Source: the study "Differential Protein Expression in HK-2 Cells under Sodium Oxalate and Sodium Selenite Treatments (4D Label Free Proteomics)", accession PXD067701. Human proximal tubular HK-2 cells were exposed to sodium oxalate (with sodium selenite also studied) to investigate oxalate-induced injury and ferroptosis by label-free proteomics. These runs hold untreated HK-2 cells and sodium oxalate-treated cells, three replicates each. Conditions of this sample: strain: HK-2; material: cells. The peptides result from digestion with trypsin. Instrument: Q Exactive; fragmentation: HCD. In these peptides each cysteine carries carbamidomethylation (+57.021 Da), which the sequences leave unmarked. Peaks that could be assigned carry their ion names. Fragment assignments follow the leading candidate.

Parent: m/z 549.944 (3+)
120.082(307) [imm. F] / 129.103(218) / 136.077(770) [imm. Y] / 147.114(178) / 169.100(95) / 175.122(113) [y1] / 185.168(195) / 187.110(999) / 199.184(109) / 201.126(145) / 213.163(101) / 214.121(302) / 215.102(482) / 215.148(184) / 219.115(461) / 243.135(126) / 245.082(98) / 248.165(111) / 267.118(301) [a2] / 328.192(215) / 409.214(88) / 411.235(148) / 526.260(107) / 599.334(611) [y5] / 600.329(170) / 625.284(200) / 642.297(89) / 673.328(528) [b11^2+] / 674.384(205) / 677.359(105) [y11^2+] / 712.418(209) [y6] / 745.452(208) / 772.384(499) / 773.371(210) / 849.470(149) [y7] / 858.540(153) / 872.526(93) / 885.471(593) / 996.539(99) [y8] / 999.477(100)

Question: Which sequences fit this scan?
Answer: {"YMDEIFHLPQAQR": "99%"}

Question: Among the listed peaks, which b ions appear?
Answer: b11.

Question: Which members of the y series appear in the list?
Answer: y1, y5, y6, y7, y8 and y11.